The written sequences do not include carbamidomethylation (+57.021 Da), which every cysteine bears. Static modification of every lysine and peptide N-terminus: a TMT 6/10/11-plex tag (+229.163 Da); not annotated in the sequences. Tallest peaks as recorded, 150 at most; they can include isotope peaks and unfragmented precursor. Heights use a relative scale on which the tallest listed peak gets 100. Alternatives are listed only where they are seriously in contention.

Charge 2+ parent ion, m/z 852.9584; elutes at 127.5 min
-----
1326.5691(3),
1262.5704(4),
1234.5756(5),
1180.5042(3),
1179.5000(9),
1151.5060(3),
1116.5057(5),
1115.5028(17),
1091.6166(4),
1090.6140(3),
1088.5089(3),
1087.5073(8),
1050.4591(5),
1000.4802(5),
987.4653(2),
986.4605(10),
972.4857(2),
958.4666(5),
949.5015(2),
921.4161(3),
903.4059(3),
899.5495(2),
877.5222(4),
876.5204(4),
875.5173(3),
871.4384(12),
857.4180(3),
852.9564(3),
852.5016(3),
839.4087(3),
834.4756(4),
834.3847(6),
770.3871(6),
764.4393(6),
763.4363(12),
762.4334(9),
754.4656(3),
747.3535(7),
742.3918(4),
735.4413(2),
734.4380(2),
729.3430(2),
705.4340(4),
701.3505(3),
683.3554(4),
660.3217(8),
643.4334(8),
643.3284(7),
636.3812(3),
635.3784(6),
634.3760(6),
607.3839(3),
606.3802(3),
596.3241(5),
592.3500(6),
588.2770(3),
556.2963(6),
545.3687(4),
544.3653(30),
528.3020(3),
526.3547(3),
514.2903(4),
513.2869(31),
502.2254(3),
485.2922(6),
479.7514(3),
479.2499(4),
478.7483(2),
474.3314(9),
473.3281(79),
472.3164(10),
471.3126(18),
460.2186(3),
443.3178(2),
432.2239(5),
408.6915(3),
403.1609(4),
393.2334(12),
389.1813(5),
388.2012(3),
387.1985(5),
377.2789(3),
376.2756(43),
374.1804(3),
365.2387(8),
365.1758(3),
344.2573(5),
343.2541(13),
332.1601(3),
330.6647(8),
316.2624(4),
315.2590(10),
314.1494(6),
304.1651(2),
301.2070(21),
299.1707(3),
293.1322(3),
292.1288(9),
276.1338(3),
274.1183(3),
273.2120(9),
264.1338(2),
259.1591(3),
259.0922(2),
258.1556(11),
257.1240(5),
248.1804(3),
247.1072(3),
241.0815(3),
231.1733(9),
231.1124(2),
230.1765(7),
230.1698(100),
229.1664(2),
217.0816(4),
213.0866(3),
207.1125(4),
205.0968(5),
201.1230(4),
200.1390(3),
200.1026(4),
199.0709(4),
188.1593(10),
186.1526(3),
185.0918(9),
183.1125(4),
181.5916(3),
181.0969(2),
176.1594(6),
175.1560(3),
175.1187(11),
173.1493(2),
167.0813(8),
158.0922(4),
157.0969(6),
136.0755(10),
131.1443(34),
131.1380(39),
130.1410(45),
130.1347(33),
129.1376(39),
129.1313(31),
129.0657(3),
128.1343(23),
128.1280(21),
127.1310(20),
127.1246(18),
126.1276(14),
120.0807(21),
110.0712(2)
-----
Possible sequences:
- YYSLDELSEK: strong, 90%
Modified residues: only the fixed ones
Calculated mass: 1703.9024 Da
Error: -0.1 ppm
Intensity explained: 43%
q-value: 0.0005
Measured neutral mass: 1703.902 Da
Peaks accounted for: y1 376.2756, y3 592.3500, y4 705.4340, y5 834.4756, y6 949.5015, b1 393.2334, b2 556.2963, b3 643.3284, b5 871.4384, b6 1000.4802, a1 365.2387, a2 528.3020, a6 972.4857, precursor++ 852.9564, Imm-Y 136.0755, intact tag 230.1698, reporter ion 126.1276, reporter ion 127.1246, reporter ion 127.1310, reporter ion 128.1280, reporter ion 128.1343, reporter ion 129.1313, reporter ion 129.1376, reporter ion 130.1347, reporter ion 130.1410, reporter ion 131.1380, reporter ion 131.1443, intact tag 13C 231.1733, y1 13C 377.2789
Apparently also in the isolation window: APDM[+15.9949]SSSEEFPSFGAQVAPK (3+), giving y2 473.3281, b3 513.2869, y3 544.3653, y4 643.4334, b4 660.3217, b5 747.3535, b6 834.3847, y7 899.5495, b7 921.4161, b8 1050.4591, b9 1179.5000, b10 1326.5691

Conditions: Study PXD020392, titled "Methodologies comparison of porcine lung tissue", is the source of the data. The biological source of the sample is Sus scrofa domesticus. The sample: material: lung tissue; tmt mix: control and hydrogen sulfide inhalation lung samples; fraction: fraction 4. The sample was digested using trypsin. Spectra from Orbitrap Fusion Lumos, fragmentation method HCD.